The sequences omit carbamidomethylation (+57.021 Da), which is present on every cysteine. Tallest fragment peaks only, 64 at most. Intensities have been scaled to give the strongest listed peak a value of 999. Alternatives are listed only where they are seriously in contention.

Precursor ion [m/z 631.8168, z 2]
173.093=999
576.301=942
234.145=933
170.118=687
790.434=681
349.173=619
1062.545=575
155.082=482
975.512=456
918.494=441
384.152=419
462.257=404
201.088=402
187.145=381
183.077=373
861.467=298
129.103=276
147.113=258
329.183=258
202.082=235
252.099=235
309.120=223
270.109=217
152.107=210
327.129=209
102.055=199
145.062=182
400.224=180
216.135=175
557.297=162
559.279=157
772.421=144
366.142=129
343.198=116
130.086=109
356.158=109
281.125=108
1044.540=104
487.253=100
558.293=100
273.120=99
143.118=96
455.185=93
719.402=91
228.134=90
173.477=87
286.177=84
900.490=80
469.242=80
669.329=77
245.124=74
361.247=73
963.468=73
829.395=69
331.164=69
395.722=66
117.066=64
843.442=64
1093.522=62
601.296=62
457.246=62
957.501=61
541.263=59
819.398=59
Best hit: EASGGAK(hib)NLDSK, 90%
Modified residues: hydroxyisobutyrylation on K7
Chemical formula: C51H87N15O22
Precursor error: +3.2 ppm
Matched intensity: 74%
Backbone bonds with an ion: 10 of 11
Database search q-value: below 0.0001
From protein: Regulator of G-protein signaling 7-binding protein (Rgs7bp, Q8BQP9)
Location: 157-168
Species: Mus musculus
Precursor neutral mass: 1261.619 Da
Peaks accounted for: 102.06 (a1) | 117.07 (int SG-28) | 129.10 (y1-18) | 130.09 (y1-17) | 145.06 (int SG) | 147.11 (y1) | 173.09 (a2) | 183.08 (b2-18) | 201.09 (b2) | 202.08 (int SGG) | 216.14 (y2-18) | 228.13 (int NL) | 234.15 (y2) | 270.11 (b3-18) | 273.12 (int ASGG) | 286.18 (int AK(hib)) | 327.13 (b4-18) | 329.18 (int K(hib)N) | 331.16 (y3-18) | 343.20 (int GAK(hib)) | 349.17 (y3) | 384.15 (b5-18) | 395.72 (y6(2+)) | 462.26 (y4) | 557.30 (int K(hib)NLD) | 558.29 (y5-18) | 559.28 (y5-17) | 576.30 (y5) | 669.33 (b7-18) | 772.42 (y6-18) | 790.43 (y6) | 861.47 (y7) | 900.49 (y8-18) | 918.49 (y8) | 957.50 (y9-18) | 975.51 (y9) | 1044.54 (y10-18) | 1062.55 (y10)

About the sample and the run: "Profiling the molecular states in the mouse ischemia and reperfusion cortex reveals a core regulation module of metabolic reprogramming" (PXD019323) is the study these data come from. Sample from Mus musculus. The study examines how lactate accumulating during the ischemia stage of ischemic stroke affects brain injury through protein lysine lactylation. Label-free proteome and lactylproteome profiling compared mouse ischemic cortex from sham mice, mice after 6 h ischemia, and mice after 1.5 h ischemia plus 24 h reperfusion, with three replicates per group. Peptides were generated by digestion with trypsin. MS2 spectra: HCD, acquired on Q Exactive Plus.